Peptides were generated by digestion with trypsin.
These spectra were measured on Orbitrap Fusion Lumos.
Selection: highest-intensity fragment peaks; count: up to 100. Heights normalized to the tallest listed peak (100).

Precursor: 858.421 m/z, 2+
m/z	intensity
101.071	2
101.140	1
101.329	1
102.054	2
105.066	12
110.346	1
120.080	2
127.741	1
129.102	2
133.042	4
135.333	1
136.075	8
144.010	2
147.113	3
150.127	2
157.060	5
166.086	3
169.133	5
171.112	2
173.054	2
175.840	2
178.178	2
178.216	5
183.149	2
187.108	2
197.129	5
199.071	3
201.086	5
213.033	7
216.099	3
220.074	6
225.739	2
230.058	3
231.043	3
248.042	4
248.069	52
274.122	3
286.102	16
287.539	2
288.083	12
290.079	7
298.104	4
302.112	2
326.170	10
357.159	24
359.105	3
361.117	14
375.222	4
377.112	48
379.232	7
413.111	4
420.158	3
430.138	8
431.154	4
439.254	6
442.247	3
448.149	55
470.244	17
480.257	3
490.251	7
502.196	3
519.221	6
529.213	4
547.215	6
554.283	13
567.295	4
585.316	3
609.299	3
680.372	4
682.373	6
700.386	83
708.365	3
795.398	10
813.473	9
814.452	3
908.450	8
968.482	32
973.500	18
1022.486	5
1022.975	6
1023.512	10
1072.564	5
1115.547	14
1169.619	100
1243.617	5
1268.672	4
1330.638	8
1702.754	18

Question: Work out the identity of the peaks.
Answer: 147.113 -> y1 +K, 375.222 -> y3 +LD, 490.251 -> y4 +D, 700.386 -> y6 +PL, 813.473 -> y7 +L, 973.500 -> y8 +C(cam), 1072.564 -> y9 +V, 1169.619 -> y10 +P, 585.316 -> y10^2, 248.069 -> b2 +SC(cam), 377.112 -> b3 +E, 448.149 -> b4 +A, 547.215 -> b5 +V, 129.102 -> y1-18, 682.373 -> y6-18, 230.058 -> b2-18, 359.105 -> b3-18, 430.138 -> b4-18, 529.213 -> b5-18, 220.074 -> a2, 519.221 -> a5, 169.133 -> internal VP-28, 171.112 -> internal AV, 197.129 -> internal VP, 201.086 -> internal EA, 274.122 -> internal C(cam)L, 290.079 -> internal C(cam)E, 326.170 -> internal PLD, 357.159 -> internal PVC(cam), 361.117 -> internal C(cam)EA, 439.254 -> internal LPLD, 470.244 -> internal PVC(cam)L, 554.283 -> internal PLDLD, 567.295 -> internal PVC(cam)LP, 102.054 -> Imm-E, 133.042 -> Imm-C(cam)

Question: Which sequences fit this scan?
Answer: SC(cam)EAVPVC(cam)LPLDLDK - 0.99

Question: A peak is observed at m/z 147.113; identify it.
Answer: m/z 147.113: y1, the last residue (K), charge 1+.

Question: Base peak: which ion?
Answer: The m/z 1169.619 peak is y10, meaning the last 10 residues (PVCLPLDLDK), charge 1+.